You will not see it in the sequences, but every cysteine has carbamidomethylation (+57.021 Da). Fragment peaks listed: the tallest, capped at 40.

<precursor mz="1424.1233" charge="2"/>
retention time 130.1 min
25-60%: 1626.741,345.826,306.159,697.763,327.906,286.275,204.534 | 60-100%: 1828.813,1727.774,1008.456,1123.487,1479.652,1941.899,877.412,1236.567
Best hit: EAQNTCAMLTTFNEIDMSNIQEMR
Chance of being right: 90%
Modified residues: only the fixed ones
Calculated monoisotopic mass: 2846.2343 Da
Intensity explained: 74%
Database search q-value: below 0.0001
Protein: Dihydrolipoyllysine-residue succinyltransferase component of 2-oxoglutarate dehydrogenase complex, mitochondrial (DLST, P36957)
Position in protein: 240-263
Protein's organism: Homo sapiens
Precursor neutral mass: 2846.232 Da
Residues whose order the peaks leave open: E1-M8, T11-F12, N13-E14, S18-E22, M23-R24
Assigned peaks:
306.159 → y_2
877.412 → y_7
1008.456 → y_8
1123.487 → y_9
1236.567 → y_10
1479.652 → y_12
1727.774 → y_14
1828.813 → y_15
1941.899 → y_16

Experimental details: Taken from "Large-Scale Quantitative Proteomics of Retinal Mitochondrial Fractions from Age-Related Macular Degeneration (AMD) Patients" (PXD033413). The sample originates from Homo sapiens. The sample: material: retinal pigment epithelium, organelle-enriched fraction; clinical group: early AMD (Minnesota Grading System stage 2). The peptides result from digestion with trypsin. Recorded on Orbitrap Fusion Lumos.